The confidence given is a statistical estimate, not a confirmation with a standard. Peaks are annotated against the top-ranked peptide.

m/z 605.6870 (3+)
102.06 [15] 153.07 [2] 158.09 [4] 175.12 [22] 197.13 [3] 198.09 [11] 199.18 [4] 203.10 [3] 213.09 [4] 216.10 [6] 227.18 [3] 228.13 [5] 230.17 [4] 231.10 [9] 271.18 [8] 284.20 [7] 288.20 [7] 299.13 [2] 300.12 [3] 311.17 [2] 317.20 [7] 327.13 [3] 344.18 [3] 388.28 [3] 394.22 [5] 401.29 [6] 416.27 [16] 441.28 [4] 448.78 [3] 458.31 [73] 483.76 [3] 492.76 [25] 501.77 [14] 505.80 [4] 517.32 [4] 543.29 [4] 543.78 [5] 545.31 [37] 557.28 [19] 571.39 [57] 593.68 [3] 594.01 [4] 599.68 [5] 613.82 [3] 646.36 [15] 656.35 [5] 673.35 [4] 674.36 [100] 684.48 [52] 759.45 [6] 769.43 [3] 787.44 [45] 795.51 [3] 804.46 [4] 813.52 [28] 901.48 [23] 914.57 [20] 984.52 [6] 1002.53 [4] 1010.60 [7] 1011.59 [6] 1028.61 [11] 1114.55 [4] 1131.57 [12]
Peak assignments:
mz,ion
102.06,imm(E)
158.09,y1-NH3
175.12,y1
198.09,NT-H2O internal
199.18,LL-CO internal
203.10,TE-CO internal
213.09,TE-H2O internal
216.10,NT internal
227.18,LL internal
228.13,LN internal
230.17,cleaved tag
231.10,TE internal
271.18,y2-NH3
284.20,LLG internal
288.20,y2
317.20,b1
344.18,TEL internal
388.28,a2
401.29,y3
416.27,b2
441.28,y4-NH3
448.78,y8-H2O^2
458.31,y4
505.80,y9-H2O^2
517.32,a3
545.31,b3
571.39,y5
599.68,precursor-H2O^3
646.36,a4
656.35,b4-H2O
674.36,b4
684.48,y6
759.45,a5
769.43,b5-H2O
787.44,b5
795.51,y7-H2O
813.52,y7
901.48,b6
914.57,y8
984.52,b7-H2O
1002.53,b7
1010.60,y9-H2O
1011.59,y9-NH3
1028.61,y9
1114.55,b8-NH3
1131.57,b8
Interpretation: [+229.1629]-SVEELNTELLGLLR 0.99
PTMs: a TMT 6/10/11-plex tag on the N-terminus | Calculated monoisotopic mass: 1814.0352 Da | Matched intensity: 86% | Cleavages seen: 13 of 13 | Neutral mass: 1814.039 Da | Residues whose order the peaks leave open: none

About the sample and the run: The protease used was trypsin. The spectra were recorded with HCD fragmentation.